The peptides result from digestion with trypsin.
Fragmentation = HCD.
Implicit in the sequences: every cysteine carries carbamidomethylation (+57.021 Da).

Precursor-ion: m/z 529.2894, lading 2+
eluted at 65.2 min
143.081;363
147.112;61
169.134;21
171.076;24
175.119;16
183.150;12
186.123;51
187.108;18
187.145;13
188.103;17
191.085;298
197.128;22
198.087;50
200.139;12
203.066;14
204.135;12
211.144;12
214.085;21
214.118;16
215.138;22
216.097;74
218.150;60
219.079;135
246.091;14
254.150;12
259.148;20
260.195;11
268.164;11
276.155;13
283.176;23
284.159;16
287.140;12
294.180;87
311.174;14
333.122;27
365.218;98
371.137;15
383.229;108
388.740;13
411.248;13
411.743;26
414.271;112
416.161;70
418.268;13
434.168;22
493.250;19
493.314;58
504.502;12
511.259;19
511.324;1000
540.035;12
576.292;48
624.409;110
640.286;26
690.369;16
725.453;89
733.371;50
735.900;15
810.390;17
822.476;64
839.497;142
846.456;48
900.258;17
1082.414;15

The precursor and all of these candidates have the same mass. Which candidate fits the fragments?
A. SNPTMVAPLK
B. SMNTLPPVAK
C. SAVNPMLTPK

Choice B, SMNTLPPVAK. The b and y ion matches total 2 for A, 10 for B and 1 for C.

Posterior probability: 99%
What each peak is: 147.112 -> y1+ +K; 218.150 -> y2+ +A; 414.271 -> y4+ +PV; 511.324 -> y5+ +P; 624.409 -> y6+ +L; 725.453 -> y7+ +T; 839.497 -> y8+ +N; 219.079 -> b2+ +SM; 333.122 -> b3+ +N; 434.168 -> b4+ +T; 200.139 -> y2-H2O+; 822.476 -> y8-NH3+; 411.248 -> y8-H2O++; 411.743 -> y8-NH3++; 416.161 -> b4-H2O+; 191.085 -> a2+; 169.134 -> int. PV-CO; 183.150 -> int. LP-CO; 187.145 -> int. TL-CO; 188.103 -> int. NT-CO; 197.128 -> int. PV; 198.087 -> int. NT-H2O; 211.144 -> int. LP; 215.138 -> int. TL; 216.097 -> int. NT; 246.091 -> int. MN; 268.164 -> int. PVA; 294.180 -> int. PPV; 365.218 -> int. PPVA